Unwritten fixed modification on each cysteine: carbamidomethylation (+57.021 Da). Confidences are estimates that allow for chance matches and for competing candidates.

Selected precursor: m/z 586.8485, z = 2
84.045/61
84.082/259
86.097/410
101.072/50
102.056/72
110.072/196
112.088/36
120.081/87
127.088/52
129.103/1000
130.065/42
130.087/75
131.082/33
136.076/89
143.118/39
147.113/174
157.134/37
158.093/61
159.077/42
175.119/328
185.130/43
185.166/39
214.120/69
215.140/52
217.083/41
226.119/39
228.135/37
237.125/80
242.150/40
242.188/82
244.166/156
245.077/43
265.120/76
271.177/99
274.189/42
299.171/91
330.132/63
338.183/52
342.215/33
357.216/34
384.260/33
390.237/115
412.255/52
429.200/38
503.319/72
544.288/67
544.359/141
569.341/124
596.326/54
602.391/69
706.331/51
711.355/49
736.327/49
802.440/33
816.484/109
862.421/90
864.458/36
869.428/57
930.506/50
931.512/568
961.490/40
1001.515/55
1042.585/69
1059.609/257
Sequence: LKDDVVIGSVK
Est. probability: 99%
Modified residues: none
Molecular formula: C52H93N13O17
Theoretical neutral mass: 1171.6812 Da
Precursor error: +1.0 ppm
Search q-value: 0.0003
Taxon: Enterobacter cloacae
Labelled peaks:
129.103 y1-H2O
931.512 y9
86.097 imm L/I
84.082 imm K-NH3
1059.609 y10
147.113 y1
390.237 y4
816.484 y8
242.188 b2
130.087 y1-NH3
503.319 y5
1042.585 y10-NH3
602.391 y6
330.132 internal DDV
429.200 internal DDVV
357.216 b3

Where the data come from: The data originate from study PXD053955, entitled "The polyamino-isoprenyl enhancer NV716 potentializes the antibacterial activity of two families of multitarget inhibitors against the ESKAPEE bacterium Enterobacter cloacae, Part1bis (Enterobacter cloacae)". The sample originates from Enterobacter cloacae. Conditions of this sample: strain: ATCC 23355; material: cell lysate; extract: streptavidin enrichment of click-labelled proteins. Protein cleavage by trypsin. MS/MS acquired on Q Exactive Plus. Fragments with a clear isotope pattern were recalculated as singly charged ions.